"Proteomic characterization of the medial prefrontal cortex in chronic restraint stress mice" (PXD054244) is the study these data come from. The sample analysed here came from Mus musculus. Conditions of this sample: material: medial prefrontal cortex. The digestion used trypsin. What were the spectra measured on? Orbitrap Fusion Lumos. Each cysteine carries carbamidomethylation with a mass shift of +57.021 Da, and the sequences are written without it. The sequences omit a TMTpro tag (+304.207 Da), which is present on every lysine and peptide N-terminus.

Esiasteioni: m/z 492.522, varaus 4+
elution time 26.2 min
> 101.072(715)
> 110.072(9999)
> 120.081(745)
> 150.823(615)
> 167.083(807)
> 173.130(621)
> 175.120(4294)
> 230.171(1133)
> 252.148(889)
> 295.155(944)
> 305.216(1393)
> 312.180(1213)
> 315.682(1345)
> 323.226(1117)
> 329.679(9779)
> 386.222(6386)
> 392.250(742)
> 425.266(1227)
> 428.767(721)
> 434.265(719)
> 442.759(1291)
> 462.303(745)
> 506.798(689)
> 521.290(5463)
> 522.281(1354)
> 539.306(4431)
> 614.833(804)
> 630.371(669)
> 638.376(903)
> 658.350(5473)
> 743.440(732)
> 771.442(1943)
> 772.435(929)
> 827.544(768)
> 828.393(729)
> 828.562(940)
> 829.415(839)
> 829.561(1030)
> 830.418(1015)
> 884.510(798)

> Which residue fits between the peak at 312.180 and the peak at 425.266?
The spacing comes out at 113.086. That corresponds to leucine or isoleucine (L/I), residue mass 113.084.

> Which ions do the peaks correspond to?
175.120: y1 +R; 312.180: y2 +H; 425.266: y3 +L; 539.306: y4 +N; 638.376: y5 +V; 392.250: b1 +S; 521.290: b2 +E; 658.350: b3 +H; 329.679: b3^2; 771.442: b4 +L; 386.222: b4^2; 884.510: b5 +I; 442.759: b5^2; 506.798: b6^2 +Q; 614.833: b8^2 +TD; 295.155: y2-NH3; 522.281: y4-NH3; 743.440: a4; 101.072: imm(Q); 110.072: imm(H); 305.216: tag ion

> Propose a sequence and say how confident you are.
SEHLIQTDTVNLHR, 0.99